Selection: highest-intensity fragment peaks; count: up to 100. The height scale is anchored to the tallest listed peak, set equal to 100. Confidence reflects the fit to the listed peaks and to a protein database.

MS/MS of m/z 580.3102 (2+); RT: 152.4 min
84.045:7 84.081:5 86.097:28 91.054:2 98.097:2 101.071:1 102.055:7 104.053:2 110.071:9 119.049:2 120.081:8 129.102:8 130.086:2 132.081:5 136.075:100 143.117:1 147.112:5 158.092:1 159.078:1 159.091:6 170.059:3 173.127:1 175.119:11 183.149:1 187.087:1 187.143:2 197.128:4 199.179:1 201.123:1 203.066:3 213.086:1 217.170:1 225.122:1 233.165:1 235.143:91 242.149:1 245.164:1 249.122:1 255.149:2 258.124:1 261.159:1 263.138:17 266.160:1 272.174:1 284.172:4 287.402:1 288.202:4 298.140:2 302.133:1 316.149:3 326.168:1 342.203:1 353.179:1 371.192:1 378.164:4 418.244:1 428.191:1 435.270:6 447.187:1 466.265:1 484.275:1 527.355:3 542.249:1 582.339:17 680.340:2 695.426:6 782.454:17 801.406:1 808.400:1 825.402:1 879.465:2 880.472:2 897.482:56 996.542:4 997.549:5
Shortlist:
#1 YVDSLFFLR (99%)
Modified residues: none
Error: -1.3 ppm
Intensity explained: 77%
Bond coverage: 8 of 8
Source protein: Melanoma antigen preferentially expressed in tumors (PRAME, P78395)
Residues: 302-310
Species: Homo sapiens
Peak annotations: 86.097 (Imm-L/I); 120.081 (Imm-F); 136.075 (Imm-Y); 158.092 (y1-NH3); 173.127 (internal-SL-CO); 175.119 (y1); 201.123 (internal-SL); 203.066 (internal-DS); 233.165 (internal-LF-CO); 235.143 (a2); 261.159 (internal-LF); 263.138 (b2); 288.202 (y2); 298.140 (internal-DSL-H2O); 302.133 (internal-VDS); 316.149 (internal-DSL); 378.164 (b3); 418.244 (y3-NH3); 435.270 (y3); 447.187 (b4-H2O); 582.339 (y4); 695.426 (y5); 782.454 (y6); 879.465 (y7-H2O); 880.472 (y7-H2O+i); 897.482 (y7); 996.542 (y8)

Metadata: The sample originates from Homo sapiens. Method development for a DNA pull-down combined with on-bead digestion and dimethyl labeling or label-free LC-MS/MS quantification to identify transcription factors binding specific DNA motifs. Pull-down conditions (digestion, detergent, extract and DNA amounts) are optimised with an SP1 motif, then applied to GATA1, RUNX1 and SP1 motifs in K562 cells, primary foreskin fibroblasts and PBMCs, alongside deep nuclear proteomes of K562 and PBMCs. Sample details: strain: K562; treatment: none (nuclear proteome); extract: nuclear extract, FASP digest; method: label-free, SAX fractionation; fraction: SAX pH 4. Dissociation method: HCD.